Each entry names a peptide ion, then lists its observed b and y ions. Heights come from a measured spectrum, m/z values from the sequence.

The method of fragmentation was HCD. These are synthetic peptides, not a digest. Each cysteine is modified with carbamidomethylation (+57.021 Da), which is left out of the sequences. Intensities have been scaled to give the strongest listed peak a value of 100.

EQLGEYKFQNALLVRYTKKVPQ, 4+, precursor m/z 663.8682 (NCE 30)
• 147.076 <17> [y(1)]
• 244.129 <98> [y(2)]
• 258.108 <31> [b(2)]
• 343.198 <6> [y(3)]
• 371.193 <4> [b(3)]
• 448.950 <1> [y(11) 3+]
• 471.293 <1> [y(4)]
• 472.629 <1> [y(12) 3+]
• 510.303 <1> [y(8) 2+]
• 510.644 <1> [y(13) 3+]
• 559.838 <4> [y(9) 2+]
• 602.353 <2> [y(15) 3+]
• 616.380 <12> [y(10) 2+]
• 645.051 <12> [y(16) 3+]
• 672.922 <18> [y(11) 2+]
• 699.405 <35> [y(17) 3+]
• 708.440 <9> [y(12) 2+]
• 742.420 <11> [y(18) 3+]
• 761.427 <100> [y(19) 3+]
• 765.462 <16> [y(13) 2+]
• 799.121 <65> [y(20) 3+]
• 803.781 <1> [b(20) 3+]
• 829.491 <8> [y(14) 2+]
• 836.132 <2> [b(21) 3+]
• 903.025 <18> [y(15) 2+]
• 967.073 <4> [y(16) 2+]
• 1048.604 <1> [y(17) 2+]

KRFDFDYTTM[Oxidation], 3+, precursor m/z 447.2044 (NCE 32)
• 166.053 <100> [y(1)]
• 267.101 <12> [y(2)]
• 274.153 <4> [b(4) 2+]
• 285.203 <3> [b(2)]
• 347.687 <3> [b(5) 2+]
• 405.201 <17> [b(6) 2+]
• 432.272 <3> [b(3)]
• 486.732 <5> [b(7) 2+]
• 547.299 <16> [b(4)]
• 694.367 <7> [b(5)]
• 809.394 <47> [b(6)]
• 972.457 <10> [b(7)]

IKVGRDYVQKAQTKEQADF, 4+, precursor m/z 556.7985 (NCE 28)
• 166.086 <24> [y(1)]
• 242.186 <10> [b(2)]
• 277.692 <1> [b(5) 2+]
• 281.113 <11> [y(2)]
• 335.206 <1> [b(6) 2+]
• 341.255 <2> [b(3)]
• 352.150 <1> [y(3)]
• 416.737 <1> [b(7) 2+]
• 420.247 <1> [b(11) 3+]
• 466.272 <2> [b(8) 2+]
• 480.209 <1> [y(4)]
• 530.301 <2> [b(9) 2+]
• 539.314 <1> [b(14) 3+]
• 582.328 <1> [b(15) 3+]
• 583.296 <1> [y(10) 2+]
• 594.348 <3> [b(10) 2+]
• 625.015 <2> [b(16) 3+]
• 628.646 <9> [y(16) 3+]
• 629.867 <2> [b(11) 2+]
• 647.325 <2> [y(11) 2+]
• 648.694 <5> [b(17) 3+]
• 661.669 <100> [y(17) 3+]
• 687.036 <24> [b(18) 3+]
• 693.896 <1> [b(12) 2+]
• 696.859 <1> [y(12) 2+]
• 704.367 <42> [y(18) 3+]
• 737.346 <1> [y(6)]
• 744.420 <1> [b(13) 2+]
• 778.391 <1> [y(13) 2+]
• 835.905 <1> [y(14) 2+]
• 838.394 <2> [y(7)]
• 931.536 <1> [b(8)]
• 966.453 <2> [y(8)]
• 1037.490 <2> [y(9)]
• 1059.595 <1> [b(9)]
• 1165.585 <1> [y(10)]

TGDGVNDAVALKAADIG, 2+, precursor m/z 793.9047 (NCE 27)
• 159.076 <14> [b(2)]
• 189.123 <25> [y(2)]
• 274.103 <30> [b(3)]
• 304.150 <6> [y(3)]
• 331.125 <41> [b(4)]
• 375.187 <5> [y(4)]
• 430.193 <53> [b(5)]
• 446.225 <5> [y(5)]
• 544.236 <14> [b(6)]
• 574.320 <74> [y(6)]
• 606.815 <10> [b(13) 2+]
• 642.333 <10> [b(14) 2+]
• 659.263 <24> [b(7)]
• 687.404 <39> [y(7)]
• 699.847 <86> [b(15) 2+]
• 730.300 <22> [b(8)]
• 743.381 <4> [y(16) 2+]
• 756.389 <20> [b(16) 2+]
• 758.441 <100> [y(8)]
• 829.369 <29> [b(9)]
• 857.509 <43> [y(9)]
• 900.406 <18> [b(10)]
• 928.546 <28> [y(10)]
• 1013.490 <21> [b(11)]
• 1043.573 <22> [y(11)]
• 1141.585 <4> [b(12)]
• 1157.616 <74> [y(12)]
• 1212.622 <10> [b(13)]
• 1256.684 <5> [y(13)]
• 1283.659 <11> [b(14)]
• 1313.706 <7> [y(14)]
• 1398.686 <22> [b(15)]

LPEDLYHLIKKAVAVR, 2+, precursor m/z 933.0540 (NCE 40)
• 175.119 <48> [y(1)]
• 211.144 <16> [b(2)]
• 274.187 <8> [y(2)]
• 340.187 <7> [b(3)]
• 345.224 <13> [y(3)]
• 444.293 <12> [y(4)]
• 455.214 <95> [b(4)]
• 515.330 <30> [y(5)]
• 567.877 <19> [y(10) 2+]
• 568.298 <10> [b(5)]
• 643.425 <38> [y(6)]
• 649.409 <11> [y(11) 2+]
• 705.951 <8> [y(12) 2+]
• 731.361 <7> [b(6)]
• 763.464 <6> [y(13) 2+]
• 771.520 <68> [y(7)]
• 868.420 <26> [b(7)]
• 876.512 <19> [y(15) 2+]
• 884.604 <95> [y(8)]
• 981.504 <13> [b(8)]
• 997.688 <100> [y(9)]
• 1094.588 <3> [b(9)]
• 1134.747 <95> [y(10)]
• 1297.810 <39> [y(11)]
• 1350.778 <2> [b(11)]
• 1410.894 <10> [y(12)]
• 1525.921 <8> [y(13)]
• 1654.964 <10> [y(14)]

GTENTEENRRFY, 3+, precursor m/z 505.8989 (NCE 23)
• 159.076 <13> [b(2)]
• 182.081 <1> [y(1)]
• 288.119 <1> [b(3)]
• 378.201 <3> [y(5) 2+]
• 402.162 <1> [b(4)]
• 442.722 <3> [y(6) 2+]
• 503.210 <1> [b(5)]
• 507.244 <6> [y(7) 2+]
• 557.767 <11> [y(8) 2+]
• 614.789 <41> [y(9) 2+]
• 679.310 <100> [y(10) 2+]

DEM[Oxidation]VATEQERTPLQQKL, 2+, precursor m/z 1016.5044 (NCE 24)
• 260.197 <44> [y(2)]
• 388.255 <39> [y(3)]
• 392.112 <49> [b(3)]
• 491.181 <32> [b(4)]
• 516.314 <27> [y(4)]
• 562.218 <29> [b(5)]
• 663.265 <17> [b(6)]
• 726.451 <51> [y(6)]
• 735.899 <15> [y(12) 2+]
• 771.418 <18> [y(13) 2+]
• 792.308 <7> [b(7)]
• 820.952 <10> [y(14) 2+]
• 822.880 <11> [b(14) 2+]
• 827.499 <20> [y(7)]
• 886.910 <47> [b(15) 2+]
• 894.470 <44> [y(15) 2+]
• 950.957 <48> [b(16) 2+]
• 958.991 <100> [y(16) 2+]
• 1049.409 <11> [b(9)]
• 1112.642 <17> [y(9)]
• 1205.510 <13> [b(10)]
• 1240.701 <11> [y(10)]
• 1306.558 <29> [b(11)]
• 1369.743 <8> [y(11)]
• 1470.791 <13> [y(12)]
• 1541.828 <8> [y(13)]

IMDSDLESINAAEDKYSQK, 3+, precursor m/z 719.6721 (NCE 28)
• 147.113 <3> [y(1)]
• 245.132 <21> [b(2)]
• 275.171 <1> [y(2)]
• 360.159 <9> [b(3)]
• 362.203 <6> [y(3)]
• 447.191 <1> [b(4)]
• 520.256 <1> [y(9) 2+]
• 525.267 <5> [y(4)]
• 562.218 <6> [b(5)]
• 577.278 <4> [y(10) 2+]
• 633.820 <3> [y(11) 2+]
• 653.362 <6> [y(5)]
• 675.302 <1> [b(6)]
• 677.336 <11> [y(12) 2+]
• 741.857 <15> [y(13) 2+]
• 768.389 <5> [y(6)]
• 798.399 <16> [y(14) 2+]
• 804.344 <1> [b(7)]
• 855.913 <12> [y(15) 2+]
• 897.431 <6> [y(7)]
• 899.429 <27> [y(16) 2+]
• 956.942 <100> [y(17) 2+]
• 968.468 <10> [y(8)]
• 1022.462 <35> [y(18) 2+]
• 1039.505 <7> [y(9)]
• 1153.548 <16> [y(10)]
• 1266.632 <3> [y(11)]
• 1353.664 <6> [y(12)]
• 1482.707 <2> [y(13)]

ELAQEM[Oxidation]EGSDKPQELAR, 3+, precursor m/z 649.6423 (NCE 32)
• 175.119 <16> [y(1)]
• 243.134 <37> [b(2)]
• 246.156 <9> [y(2)]
• 314.171 <3> [b(3)]
• 357.201 <21> [y(6) 2+]
• 359.240 <13> [y(3)]
• 421.248 <11> [y(7) 2+]
• 478.762 <4> [y(8) 2+]
• 488.283 <11> [y(4)]
• 522.278 <11> [y(9) 2+]
• 550.788 <56> [y(10) 2+]
• 571.272 <3> [b(5)]
• 615.310 <40> [y(11) 2+]
• 616.341 <14> [y(5)]
• 688.827 <58> [y(12) 2+]
• 713.394 <100> [y(6)]
• 753.349 <70> [y(13) 2+]
• 817.378 <24> [y(14) 2+]
• 841.489 <16> [y(7)]
• 852.896 <61> [y(15) 2+]
• 956.516 <8> [y(8)]
• 1043.548 <5> [y(9)]
• 1100.569 <14> [y(10)]
• 1229.612 <6> [y(11)]

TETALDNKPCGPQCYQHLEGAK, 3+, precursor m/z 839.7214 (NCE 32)
• 147.113 <14> [y(1)]
• 231.098 <100> [b(2)]
• 275.171 <19> [y(3)]
• 332.145 <30> [b(3)]
• 404.214 <14> [y(4)]
• 517.298 <14> [y(5)]
• 654.357 <20> [y(6)]
• 694.325 <10> [y(12) 2+]
• 782.416 <10> [y(7)]
• 822.867 <79> [y(14) 2+]
• 886.914 <18> [y(15) 2+]
• 943.935 <23> [y(16) 2+]
• 945.479 <13> [y(8)]
• 1001.449 <50> [y(17) 2+]
• 1057.991 <52> [y(18) 2+]
• 1093.510 <50> [y(19) 2+]
• 1105.510 <20> [y(9)]
• 1144.033 <37> [y(20) 2+]
• 1330.621 <18> [y(11)]
• 1387.642 <11> [y(12)]
• 1644.726 <49> [y(14)]